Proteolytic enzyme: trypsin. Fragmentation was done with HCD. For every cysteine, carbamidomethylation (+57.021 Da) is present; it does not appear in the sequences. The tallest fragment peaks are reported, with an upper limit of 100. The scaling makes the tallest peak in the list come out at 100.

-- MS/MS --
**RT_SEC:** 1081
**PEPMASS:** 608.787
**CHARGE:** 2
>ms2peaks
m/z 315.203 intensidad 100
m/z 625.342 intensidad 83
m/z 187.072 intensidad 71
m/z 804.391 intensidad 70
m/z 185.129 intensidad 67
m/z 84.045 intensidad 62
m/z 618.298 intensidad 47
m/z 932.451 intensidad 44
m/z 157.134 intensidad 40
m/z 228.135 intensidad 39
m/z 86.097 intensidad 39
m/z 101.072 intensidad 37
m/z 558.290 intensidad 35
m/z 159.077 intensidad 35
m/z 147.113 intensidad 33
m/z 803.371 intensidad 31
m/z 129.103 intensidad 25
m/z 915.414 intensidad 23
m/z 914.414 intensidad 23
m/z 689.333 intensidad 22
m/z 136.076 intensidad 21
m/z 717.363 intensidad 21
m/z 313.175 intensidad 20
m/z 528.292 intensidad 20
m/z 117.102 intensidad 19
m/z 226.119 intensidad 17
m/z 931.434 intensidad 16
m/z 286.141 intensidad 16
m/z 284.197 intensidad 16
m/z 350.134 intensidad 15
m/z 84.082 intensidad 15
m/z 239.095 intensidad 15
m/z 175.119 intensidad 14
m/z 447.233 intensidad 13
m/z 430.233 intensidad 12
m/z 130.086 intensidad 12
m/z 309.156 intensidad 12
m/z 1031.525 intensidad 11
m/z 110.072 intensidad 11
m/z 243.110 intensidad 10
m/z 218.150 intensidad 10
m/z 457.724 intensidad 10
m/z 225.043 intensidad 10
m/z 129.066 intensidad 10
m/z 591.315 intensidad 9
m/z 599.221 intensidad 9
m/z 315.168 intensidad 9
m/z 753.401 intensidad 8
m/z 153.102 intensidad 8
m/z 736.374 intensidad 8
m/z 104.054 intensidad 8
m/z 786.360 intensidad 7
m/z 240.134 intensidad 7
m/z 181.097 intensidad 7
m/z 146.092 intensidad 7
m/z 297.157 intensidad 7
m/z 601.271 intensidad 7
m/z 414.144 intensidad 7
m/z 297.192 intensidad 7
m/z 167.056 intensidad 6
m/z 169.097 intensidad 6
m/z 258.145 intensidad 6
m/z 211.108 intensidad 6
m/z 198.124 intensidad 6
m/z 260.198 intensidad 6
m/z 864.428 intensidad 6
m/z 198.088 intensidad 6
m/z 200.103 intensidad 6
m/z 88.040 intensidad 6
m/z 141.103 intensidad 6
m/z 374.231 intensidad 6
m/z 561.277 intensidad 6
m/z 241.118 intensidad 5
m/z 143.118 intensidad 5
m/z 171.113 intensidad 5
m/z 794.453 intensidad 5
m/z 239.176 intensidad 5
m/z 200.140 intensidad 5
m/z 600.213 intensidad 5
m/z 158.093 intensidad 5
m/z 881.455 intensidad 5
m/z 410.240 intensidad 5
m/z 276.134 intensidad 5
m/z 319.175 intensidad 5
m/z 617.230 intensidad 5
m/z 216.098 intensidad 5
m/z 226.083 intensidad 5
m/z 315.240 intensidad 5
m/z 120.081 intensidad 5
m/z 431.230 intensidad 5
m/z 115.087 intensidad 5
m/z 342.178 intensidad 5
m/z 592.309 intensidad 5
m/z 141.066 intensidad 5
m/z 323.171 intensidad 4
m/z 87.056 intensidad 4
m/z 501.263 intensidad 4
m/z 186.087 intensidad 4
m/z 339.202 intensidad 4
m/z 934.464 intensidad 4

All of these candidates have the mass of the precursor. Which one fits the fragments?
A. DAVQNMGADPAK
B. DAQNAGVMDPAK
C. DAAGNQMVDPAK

It is A, DAVQNMGADPAK.

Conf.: confident, 99%
Peaks accounted for:
imm. Q-NH3 84.045
imm. K-NH3 84.082
imm. N 87.056
a1 88.040
imm. Q 101.072
imm. M 104.054
y1-H2O 129.103
y1-NH3 130.086
y1 147.113
a2 159.077
b2 187.072
y2-H2O 200.140
y2 218.150
a3 258.145
b3 286.141
y3-H2O 297.192
y3 315.203
internal-VQN 342.178
y4 430.233
y5 501.263
y6 558.290
y7 689.333
y8 803.371
y9-NH3 914.414
y9-NH3 13C 915.414
y9 931.434